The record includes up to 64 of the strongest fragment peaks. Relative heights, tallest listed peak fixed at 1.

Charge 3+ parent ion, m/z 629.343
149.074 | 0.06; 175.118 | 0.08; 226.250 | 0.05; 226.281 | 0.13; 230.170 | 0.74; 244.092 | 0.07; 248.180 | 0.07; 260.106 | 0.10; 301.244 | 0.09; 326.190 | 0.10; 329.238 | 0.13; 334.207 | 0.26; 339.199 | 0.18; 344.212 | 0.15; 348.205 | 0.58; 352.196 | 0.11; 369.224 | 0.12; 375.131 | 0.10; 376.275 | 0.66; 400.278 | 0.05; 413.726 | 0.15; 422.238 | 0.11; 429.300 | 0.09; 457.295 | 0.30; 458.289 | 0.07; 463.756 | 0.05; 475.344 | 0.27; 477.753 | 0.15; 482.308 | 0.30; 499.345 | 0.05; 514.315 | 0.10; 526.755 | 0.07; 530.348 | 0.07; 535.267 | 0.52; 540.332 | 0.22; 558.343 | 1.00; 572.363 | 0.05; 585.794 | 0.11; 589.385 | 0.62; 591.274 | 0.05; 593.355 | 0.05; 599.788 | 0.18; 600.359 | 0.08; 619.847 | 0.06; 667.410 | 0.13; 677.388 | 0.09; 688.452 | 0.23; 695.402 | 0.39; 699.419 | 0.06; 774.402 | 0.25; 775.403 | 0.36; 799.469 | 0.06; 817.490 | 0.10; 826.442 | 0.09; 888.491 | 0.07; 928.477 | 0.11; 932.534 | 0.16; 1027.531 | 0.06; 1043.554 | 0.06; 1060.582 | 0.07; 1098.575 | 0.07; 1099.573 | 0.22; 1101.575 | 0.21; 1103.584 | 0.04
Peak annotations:
| m/z | ion |
|---|---|
| 230.170 | tag ion |
| 244.092 | internal QD |
| 260.106 | internal MQ |
| 339.199 | b4-18^2 |
| 344.212 | b1 |
| 348.205 | b4^2 |
| 352.196 | internal LTH |
| 375.131 | internal MQD |
| 376.275 | y1 |
| 413.726 | b5^2 |
| 429.300 | a2 |
| 457.295 | b2 |
| 475.344 | y2 |
| 477.753 | b6^2 |
| 526.755 | b7-17^2 |
| 530.348 | a3 |
| 535.267 | b7^2 |
| 540.332 | b3-18 |
| 558.343 | b3 |
| 572.363 | y3-17 |
| 589.385 | y3 |
| 591.274 | b8-17^2 |
| 599.788 | b8^2 |
| 667.410 | a4 |
| 677.388 | b4-18 |
| 688.452 | y4 |
| 695.402 | b4 |
| 817.490 | y5 |
| 826.442 | b5 |
| 1043.554 | y7-17 |
| 1060.582 | y7 |
Potential peptides:
  (tmt)-NLTHMQDEVNVK(tmt)	0.99
Elemental formula: C75[13C]8H138N20[15N]2O25S | Taxon: Homo sapiens | Order taken from the database: none

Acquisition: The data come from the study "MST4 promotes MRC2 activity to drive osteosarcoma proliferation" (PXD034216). In terms of species, the sample is from Homo sapiens. Experimental condition: strain: SaOS-2; material: osteosarcoma cells; tmt mix: MST4 overexpression and empty vector control, three replicates each. Digestion enzyme: trypsin. Acquisition details: instrument Orbitrap Fusion, fragmentation HCD.